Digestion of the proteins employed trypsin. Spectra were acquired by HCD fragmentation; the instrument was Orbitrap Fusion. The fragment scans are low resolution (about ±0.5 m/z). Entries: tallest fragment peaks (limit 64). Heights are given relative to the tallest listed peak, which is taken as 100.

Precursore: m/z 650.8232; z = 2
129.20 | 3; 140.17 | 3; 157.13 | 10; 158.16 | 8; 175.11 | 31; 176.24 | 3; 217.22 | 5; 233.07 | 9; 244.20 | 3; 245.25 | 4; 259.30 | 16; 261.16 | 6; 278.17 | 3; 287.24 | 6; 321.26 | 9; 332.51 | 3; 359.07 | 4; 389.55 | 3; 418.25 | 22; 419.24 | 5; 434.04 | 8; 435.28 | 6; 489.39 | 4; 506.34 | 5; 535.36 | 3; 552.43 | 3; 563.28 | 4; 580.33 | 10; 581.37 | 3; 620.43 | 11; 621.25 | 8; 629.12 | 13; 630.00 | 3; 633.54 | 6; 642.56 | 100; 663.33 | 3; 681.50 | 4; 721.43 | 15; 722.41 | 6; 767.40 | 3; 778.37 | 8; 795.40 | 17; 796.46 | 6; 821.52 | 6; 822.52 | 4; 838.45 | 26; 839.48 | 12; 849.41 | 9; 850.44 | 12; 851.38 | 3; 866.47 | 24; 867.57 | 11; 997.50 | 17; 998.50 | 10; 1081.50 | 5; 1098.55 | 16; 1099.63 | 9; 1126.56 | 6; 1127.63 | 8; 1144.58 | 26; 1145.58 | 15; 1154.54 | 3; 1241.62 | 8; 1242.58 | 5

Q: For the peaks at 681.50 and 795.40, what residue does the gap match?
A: Peak-to-peak difference 113.90; matches asparagine (N), residue mass 114.04.

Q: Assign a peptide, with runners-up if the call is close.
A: RFFETNAPYR
Confidence: confident

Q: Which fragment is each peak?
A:
mz,ion
175.11,y1
435.28,y3
506.34,y4
620.43,y5
721.43,y6
850.44,y7
997.50,y8
1144.58,y9
580.33,b4
681.50,b5
795.40,b6
866.47,b7
157.13,y1-H2O
321.26,y2-NH3
418.25,y3-NH3
1127.63,y9-NH3
287.24,b2-NH3
563.28,b4-NH3
663.33,b5-H2O
778.37,b6-NH3
849.41,b7-NH3
129.20,a1
552.43,a4
767.40,a6
838.45,a7
1098.55,a9
419.24,y3-NH3 M+1
581.37,b4 M+1
722.41,y6 M+1
796.46,b6 M+1
851.38,y7 M+1
867.57,b7 M+1
998.50,y8 M+1
1145.58,y9 M+1

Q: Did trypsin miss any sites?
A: missed=1; after R1.